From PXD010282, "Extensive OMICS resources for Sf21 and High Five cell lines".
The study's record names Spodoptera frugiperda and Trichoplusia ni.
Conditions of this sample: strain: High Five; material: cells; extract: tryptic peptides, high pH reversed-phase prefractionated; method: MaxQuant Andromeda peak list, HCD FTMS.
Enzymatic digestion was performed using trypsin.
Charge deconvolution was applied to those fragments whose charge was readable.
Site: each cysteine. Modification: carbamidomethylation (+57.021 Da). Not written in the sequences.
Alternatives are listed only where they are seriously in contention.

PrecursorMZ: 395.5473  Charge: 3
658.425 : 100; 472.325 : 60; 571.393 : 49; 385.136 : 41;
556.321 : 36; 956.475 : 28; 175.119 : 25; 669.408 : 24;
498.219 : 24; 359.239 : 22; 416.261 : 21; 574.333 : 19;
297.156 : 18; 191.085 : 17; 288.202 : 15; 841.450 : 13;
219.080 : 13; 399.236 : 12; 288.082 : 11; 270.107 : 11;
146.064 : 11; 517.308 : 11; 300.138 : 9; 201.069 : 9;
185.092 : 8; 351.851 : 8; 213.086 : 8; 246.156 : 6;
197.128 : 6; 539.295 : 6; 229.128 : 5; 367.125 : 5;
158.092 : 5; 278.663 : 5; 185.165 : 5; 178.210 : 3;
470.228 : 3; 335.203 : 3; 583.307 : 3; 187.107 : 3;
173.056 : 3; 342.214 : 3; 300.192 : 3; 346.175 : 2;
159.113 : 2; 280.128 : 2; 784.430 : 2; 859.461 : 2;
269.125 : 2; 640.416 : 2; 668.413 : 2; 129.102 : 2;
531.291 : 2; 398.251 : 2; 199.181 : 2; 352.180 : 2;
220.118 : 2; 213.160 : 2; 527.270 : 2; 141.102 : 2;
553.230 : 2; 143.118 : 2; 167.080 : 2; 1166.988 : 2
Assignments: {"y1-NH3": 158.092, "y1": 175.119, "int PDG": 270.107, "y5-H2O²⁺": 278.663, "int DGD": 288.082, "y2": 288.202, "y6-H2O²⁺": 335.203, "int PDGD": 385.136, "y3-H2O": 398.251, "y3-NH3": 399.236, "y3": 416.261, "a5": 470.228, "b5": 498.219, "y4": 517.308, "y10-H2O²⁺": 527.270, "y5-H2O": 556.321, "y5": 574.333, "y6-H2O": 669.408, "y7-H2O": 784.430, "y8-H2O": 841.450, "y8": 859.461, "y9-H2O": 956.475}
Suggested sequence: IPDGDLGTQLR
Est. probability: 0.99
Modified residues: none | Elemental formula: C50H85N15O18 | Share of listed intensity explained: 43% | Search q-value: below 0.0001 | Protein: Eukaryotic translation initiation factor 5A (eIF-5A, P62925) | Position in protein: 117-127 | Species: Spodoptera frugiperda | Precursor neutral mass: 1183.620 Da